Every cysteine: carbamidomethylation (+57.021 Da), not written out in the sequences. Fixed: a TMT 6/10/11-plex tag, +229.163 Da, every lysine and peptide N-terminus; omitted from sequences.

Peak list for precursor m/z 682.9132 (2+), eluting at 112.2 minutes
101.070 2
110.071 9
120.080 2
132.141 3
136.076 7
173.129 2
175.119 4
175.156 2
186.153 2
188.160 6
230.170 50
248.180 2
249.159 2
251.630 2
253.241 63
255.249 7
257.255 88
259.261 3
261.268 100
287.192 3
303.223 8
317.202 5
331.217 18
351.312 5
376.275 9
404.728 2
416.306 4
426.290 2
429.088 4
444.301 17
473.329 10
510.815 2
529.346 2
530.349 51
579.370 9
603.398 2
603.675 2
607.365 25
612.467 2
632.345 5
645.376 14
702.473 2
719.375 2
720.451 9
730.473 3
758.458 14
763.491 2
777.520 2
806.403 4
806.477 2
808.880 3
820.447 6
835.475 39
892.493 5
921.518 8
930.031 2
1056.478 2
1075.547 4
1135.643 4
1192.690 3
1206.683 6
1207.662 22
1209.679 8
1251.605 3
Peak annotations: y3 (530.35), whole tag (230.17), b5 (835.48), b3 (607.37), b1 (331.22), b2 (444.30), y4 (645.38), y5 (758.46), y2 (473.33), b4 (720.45), a3 (579.37), y1 (376.28), a1 (303.22), y6 (921.52), imm. Y (136.08), b6 (892.49), a2 (416.31), b2-H2O (426.29)
Suggested sequence: TLYIDGPK
Assignment confidence: 0.99
Molecular formula: C58[13C]8H107N11[15N]2O17
Theoretical neutral mass: 1363.8117 Da
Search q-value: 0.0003
Order taken from the database: none

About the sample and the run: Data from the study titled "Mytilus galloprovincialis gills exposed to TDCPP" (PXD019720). organism=Mytilus galloprovincialis. The proteins had been digested by trypsin. The mass spectrometer was LTQ Orbitrap Elite.